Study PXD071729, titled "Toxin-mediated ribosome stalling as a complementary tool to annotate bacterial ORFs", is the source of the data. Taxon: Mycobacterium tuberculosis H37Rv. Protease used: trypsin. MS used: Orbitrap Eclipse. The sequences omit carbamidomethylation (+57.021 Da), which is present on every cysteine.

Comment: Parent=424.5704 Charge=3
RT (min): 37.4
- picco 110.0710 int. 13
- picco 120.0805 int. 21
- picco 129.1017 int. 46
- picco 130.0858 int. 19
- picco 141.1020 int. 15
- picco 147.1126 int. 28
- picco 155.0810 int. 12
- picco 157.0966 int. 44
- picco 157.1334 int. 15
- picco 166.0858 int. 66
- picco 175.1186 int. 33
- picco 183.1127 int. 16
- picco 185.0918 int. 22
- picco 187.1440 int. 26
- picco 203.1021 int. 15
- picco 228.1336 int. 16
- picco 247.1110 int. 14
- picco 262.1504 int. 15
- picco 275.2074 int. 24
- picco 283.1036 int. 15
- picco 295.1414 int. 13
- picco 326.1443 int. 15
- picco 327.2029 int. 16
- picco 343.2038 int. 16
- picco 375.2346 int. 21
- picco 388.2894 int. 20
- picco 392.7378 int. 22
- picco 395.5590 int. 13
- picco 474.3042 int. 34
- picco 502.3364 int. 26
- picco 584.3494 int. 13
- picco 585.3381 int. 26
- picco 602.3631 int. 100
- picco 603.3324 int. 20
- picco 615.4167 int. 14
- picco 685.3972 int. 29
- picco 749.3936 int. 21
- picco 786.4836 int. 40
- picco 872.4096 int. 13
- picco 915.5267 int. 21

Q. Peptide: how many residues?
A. 12 residues long.

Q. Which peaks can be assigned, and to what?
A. 147.11 y_1 | 275.21 y_2 | 388.29 y_3 | 502.34 y_4 | 615.42 y_5 | 786.48 y_7 | 915.53 y_8 | 395.56 y_11+++ | 185.09 b_2 | 129.10 y_1-H2O | 130.09 y_1-NH3 | 157.10 a_2 | 228.13 a_3

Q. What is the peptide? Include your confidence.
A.
1. SPATEGNLNLKK, probability 99%
Another precursor seems to contribute: VM[Oxidation]QVLSR/2 at m/z 424.74, with 175.12 y_1 | 247.11 b_2 | 262.15 y_2 | 375.23 y_3 | 474.30 y_4 | 602.36 y_5 | 749.39 y_6